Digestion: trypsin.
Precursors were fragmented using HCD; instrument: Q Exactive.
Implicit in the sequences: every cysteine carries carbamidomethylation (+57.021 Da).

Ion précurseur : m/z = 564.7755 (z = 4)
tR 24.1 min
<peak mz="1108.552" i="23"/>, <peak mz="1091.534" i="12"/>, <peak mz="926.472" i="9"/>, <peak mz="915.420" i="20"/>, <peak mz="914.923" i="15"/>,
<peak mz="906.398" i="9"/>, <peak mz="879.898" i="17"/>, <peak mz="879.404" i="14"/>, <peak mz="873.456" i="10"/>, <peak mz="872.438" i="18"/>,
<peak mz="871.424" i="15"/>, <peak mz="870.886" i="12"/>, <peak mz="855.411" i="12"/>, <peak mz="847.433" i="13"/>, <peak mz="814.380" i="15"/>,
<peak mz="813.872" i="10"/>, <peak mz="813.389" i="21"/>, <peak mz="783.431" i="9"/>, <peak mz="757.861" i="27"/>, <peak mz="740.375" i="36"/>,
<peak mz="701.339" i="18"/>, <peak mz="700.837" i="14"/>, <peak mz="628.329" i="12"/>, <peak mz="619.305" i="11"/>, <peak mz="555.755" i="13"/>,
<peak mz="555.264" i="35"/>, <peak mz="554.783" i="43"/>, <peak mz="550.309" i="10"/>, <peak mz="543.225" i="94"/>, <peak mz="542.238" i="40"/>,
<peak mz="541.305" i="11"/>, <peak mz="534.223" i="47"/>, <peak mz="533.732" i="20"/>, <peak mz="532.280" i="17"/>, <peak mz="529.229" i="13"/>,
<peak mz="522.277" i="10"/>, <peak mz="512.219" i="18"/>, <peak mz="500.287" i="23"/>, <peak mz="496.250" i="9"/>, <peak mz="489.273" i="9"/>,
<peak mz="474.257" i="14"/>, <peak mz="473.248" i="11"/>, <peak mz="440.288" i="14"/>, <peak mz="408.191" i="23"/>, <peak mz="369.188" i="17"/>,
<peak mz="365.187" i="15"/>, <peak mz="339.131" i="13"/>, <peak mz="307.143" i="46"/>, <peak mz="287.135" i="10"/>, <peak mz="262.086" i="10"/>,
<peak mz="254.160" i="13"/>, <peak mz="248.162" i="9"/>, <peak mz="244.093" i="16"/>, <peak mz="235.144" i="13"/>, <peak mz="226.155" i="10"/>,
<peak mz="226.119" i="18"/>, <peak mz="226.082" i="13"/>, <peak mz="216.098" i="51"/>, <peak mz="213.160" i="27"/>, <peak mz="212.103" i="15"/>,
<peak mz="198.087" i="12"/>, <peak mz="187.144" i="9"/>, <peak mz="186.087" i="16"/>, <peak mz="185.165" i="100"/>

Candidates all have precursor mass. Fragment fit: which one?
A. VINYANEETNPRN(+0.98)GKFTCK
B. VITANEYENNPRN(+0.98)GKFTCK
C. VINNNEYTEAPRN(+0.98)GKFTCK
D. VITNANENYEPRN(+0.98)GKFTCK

Choose D, VITNANENYEPRN(+0.98)GKFTCK. The counts of b and y ions that match are 9 for A, 11 for B, 9 for C and 14 for D.

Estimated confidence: near certain
Annotated peaks: a2 at 185.165; b2 at 213.160; internal TNA at 287.135; y2 at 307.143; internal PRN(+0.98) at 369.188; y3 at 408.191; y9^2+ at 554.783; y4 at 555.264; y10^2+ at 619.305; y11^2+ at 700.837; b12^2+ at 701.339; y6 at 740.375; y12^2+ at 757.861; y13-17^2+ at 813.872; y13-17^2+ isotope at 814.380; y7 at 855.411; y14-17^2+ at 870.886; y14^2+ at 879.404; y14^2+ isotope at 879.898; y15-17^2+ at 906.398; y15^2+ at 914.923; y15^2+ isotope at 915.420; y9-17 at 1091.534; y9 at 1108.552